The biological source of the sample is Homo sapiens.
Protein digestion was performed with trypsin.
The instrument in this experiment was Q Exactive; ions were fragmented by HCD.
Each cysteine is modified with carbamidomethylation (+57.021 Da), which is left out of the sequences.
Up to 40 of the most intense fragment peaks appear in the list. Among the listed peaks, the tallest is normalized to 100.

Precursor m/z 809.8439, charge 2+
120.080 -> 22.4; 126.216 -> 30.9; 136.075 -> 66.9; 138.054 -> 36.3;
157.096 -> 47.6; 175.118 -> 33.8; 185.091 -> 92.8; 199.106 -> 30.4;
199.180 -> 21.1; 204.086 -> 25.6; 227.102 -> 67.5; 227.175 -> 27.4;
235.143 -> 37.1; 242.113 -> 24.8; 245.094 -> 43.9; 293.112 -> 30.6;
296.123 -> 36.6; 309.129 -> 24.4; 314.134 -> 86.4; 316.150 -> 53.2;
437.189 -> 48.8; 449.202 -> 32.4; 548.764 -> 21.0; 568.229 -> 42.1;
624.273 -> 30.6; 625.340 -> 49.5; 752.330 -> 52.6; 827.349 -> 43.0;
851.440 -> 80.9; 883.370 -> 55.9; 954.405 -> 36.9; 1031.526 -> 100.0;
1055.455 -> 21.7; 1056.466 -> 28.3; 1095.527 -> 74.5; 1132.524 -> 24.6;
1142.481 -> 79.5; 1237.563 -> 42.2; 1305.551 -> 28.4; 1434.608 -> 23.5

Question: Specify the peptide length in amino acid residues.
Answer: A total of 17 residues.

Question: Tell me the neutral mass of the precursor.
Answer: Applying (m/z − 1.00728) × 2 yields 1617.673 Da.

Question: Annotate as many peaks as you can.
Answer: y3 +PEA = 316.15, y7 = 624.27, y9 +GA = 752.33, y10 +M = 883.37, y11 +A = 954.41, y12 +T = 1055.46, y13 +S = 1142.48, y14 +Y = 1305.55, y15 +E = 1434.61, b2 +SP = 185.09, b3 +E = 314.13, b3-H2O = 296.12, a2 = 157.10, internal PE-CO = 199.11, internal PE = 227.10, internal EY = 293.11, internal GGGH = 309.13, imm. Y = 136.08, y12 iso1 = 1056.47

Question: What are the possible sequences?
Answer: SPEYSTAMGAGGGHPEA
Confidence: 0.99
Could also be: none close

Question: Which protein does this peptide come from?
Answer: Alpha-2-macroglobulin-like protein 1 (A2ML1, A8K2U0), residues 698 to 714.

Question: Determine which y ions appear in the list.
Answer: y3, y7, y9, y10, y11, y12, y13, y14 and y15.

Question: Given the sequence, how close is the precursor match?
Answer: Expected m/z 809.8437; deviation +0.2 ppm.